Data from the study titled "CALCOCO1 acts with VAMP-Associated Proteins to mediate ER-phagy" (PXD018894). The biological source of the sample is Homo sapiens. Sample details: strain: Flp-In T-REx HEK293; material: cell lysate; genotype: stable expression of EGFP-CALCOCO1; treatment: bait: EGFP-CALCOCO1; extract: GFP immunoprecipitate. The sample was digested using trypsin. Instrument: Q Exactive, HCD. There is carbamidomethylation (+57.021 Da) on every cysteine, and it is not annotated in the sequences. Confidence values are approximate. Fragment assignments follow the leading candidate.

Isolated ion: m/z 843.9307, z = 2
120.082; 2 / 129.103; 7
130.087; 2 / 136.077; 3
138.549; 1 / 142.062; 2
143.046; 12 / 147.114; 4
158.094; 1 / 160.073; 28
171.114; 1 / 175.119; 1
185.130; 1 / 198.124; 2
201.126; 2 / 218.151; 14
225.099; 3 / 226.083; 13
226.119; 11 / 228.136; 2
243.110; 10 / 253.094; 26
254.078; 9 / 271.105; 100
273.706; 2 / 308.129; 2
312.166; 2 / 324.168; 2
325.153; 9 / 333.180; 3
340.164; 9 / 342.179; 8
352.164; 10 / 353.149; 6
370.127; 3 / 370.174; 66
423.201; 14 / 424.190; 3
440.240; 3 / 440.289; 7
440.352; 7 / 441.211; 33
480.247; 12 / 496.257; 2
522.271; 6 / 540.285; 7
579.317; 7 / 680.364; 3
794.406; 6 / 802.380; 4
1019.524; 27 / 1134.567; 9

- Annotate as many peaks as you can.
  y1 +K 147.114; y2 +A 218.151; y3 +D 333.180; y4 +F 480.247; y5 +V 579.317; y6 +T 680.364; y7 +N 794.406; y9 +PQ 1019.524; b1 +[+27.9949]-N 143.046; b2 +Q 271.105; b3 +V 370.174; b4 +A 441.211; y1-18 129.103; y1-17 130.087; y2-17 201.126; b2-18 253.094; b2-17 254.078; b3-18 352.164; b3-17 353.149; b4-18 423.201; b4-17 424.190; a2 243.110; a3 342.179; VA internal 171.114; AL internal 185.130; PQ-28 internal 198.124; PQ internal 226.119; QV internal 228.136; NPQ internal 340.164; PQNTV internal 540.285; imm F 120.082

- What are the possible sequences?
  [+27.9949]-NQVALNPQNTVFDAK (high)

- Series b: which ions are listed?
  b1, b2, b3 and b4.

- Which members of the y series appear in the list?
  y1, y2, y3, y4, y5, y6, y7 and y9.

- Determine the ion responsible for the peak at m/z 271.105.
  At m/z 271.105 the ion is b2, which denotes the first 2 residues (NQ), charge 1+.

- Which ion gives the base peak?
  m/z 271.105 = b2; the first 2 residues (NQ), charge 1+.